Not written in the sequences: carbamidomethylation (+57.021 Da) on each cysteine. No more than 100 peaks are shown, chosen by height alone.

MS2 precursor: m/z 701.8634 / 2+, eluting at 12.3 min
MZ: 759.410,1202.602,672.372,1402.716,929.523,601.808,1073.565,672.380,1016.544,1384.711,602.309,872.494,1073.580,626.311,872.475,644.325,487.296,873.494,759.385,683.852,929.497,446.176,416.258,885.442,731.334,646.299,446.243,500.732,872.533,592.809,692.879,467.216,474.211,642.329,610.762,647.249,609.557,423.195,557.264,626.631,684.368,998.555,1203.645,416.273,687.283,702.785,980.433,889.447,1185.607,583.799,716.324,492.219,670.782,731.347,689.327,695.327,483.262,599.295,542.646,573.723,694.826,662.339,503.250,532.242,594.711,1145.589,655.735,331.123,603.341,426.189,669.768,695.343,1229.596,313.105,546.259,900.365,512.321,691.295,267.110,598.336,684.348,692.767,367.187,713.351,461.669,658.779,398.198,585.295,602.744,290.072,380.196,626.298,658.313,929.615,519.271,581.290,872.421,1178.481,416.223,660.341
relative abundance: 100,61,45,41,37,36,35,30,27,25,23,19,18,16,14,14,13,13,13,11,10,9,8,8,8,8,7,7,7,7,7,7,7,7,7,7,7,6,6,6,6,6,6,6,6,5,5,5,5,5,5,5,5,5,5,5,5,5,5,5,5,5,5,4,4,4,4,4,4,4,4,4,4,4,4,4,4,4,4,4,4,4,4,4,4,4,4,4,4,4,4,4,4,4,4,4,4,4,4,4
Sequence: TVEGSGLSGQAGAIR [firm]
Mods: none | Calculated mass: 1401.7212 Da | Precursor error: -6.4 ppm | Matched intensity: 52% | Cleavages seen: 9 of 14 | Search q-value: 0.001 | Specificity: one end was not made by the enzyme
Labelled peaks:
331.123: internal EGSG
416.258: y4
474.211: b5
487.296: y5
592.809: y13-H2O^2
598.336: y6-NH3
601.808: y13^2
602.309: y13^2 M+1
626.311: b7-H2O
642.329: y14-H2O^2
644.325: b7
672.380: y7
713.351: b8-H2O
731.347: b8
759.410: y8
872.494: y9
873.494: y9 M+1
929.523: y10
998.555: y11-H2O
1016.544: y11
1073.565: y12
1185.607: y13-NH3
1202.602: y13
1402.716: precursor

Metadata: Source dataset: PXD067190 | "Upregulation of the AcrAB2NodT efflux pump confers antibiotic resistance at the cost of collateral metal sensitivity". Sample species: Caulobacter vibrioides. The study asks what physiological cost comes from constitutive upregulation of the AcrAB2NodT efflux pump in a Caulobacter vibrioides tipR deletion mutant, which is sensitive to copper and other transition metals. Whole-cell proteomes of exponential-phase cultures, treated with copper for one hour, were analysed by LC-MS/MS. Recorded for this sample: material: whole cells (total protein fraction). The protease here was trypsin. The measurements were made on timsTOF Pro.